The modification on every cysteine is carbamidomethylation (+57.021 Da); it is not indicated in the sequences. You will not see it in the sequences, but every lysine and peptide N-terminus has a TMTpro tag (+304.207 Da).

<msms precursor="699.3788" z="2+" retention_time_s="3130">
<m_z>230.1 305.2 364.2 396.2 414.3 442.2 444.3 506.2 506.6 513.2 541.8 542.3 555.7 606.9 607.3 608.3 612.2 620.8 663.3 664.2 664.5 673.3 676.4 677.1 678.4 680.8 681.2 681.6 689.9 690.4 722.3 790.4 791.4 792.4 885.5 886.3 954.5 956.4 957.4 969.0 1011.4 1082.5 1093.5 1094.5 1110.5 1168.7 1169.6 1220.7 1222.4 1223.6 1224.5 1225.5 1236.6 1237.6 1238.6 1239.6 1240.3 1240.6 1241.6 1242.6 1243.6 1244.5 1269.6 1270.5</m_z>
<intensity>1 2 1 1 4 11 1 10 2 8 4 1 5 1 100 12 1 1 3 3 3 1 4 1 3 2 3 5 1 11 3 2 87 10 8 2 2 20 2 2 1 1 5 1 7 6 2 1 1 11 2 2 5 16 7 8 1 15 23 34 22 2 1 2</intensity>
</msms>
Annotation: 607.3 is y5 | 722.3 is y6 +D | 885.5 is y7 +Y | 956.4 is y8 +A | 442.2 is b1 +H | 513.2 is b2 +A | 676.4 is b3 +Y | 791.4 is b4 +D | 954.5 is b5 +Y | 506.2 is b6^2 +G | 1110.5 is b7 +V | 555.7 is b7^2 | 1223.6 is b8 +I | 1093.5 is b7-NH3 | 414.3 is a1 | 690.4 is precursor-H2O^2 | 608.3 is y5 13C | 792.4 is b4 13C | 886.3 is y7 13C | 957.4 is y8 13C | 1094.5 is b7-NH3 13C | 1224.5 is b8 13C
Sequences that fit:
1. HAYDYGVIR [confident, 99%]
Modified residues: only the fixed ones
Precursor error: +0.5 ppm
Matched intensity: 62%
Bond coverage: 8 of 8
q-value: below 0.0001
Neutral mass: 1396.743 Da

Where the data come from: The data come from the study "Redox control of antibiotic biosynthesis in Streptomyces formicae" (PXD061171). The sample analysed here came from Streptomyces formicae. The sample: material: whole-cell biomass; medium: SFM agar; time: 5 days growth. Cleaved with trypsin. Fragmentation by CID; spectra measured on Orbitrap Eclipse. The fragment scans are low resolution (about ±0.5 m/z).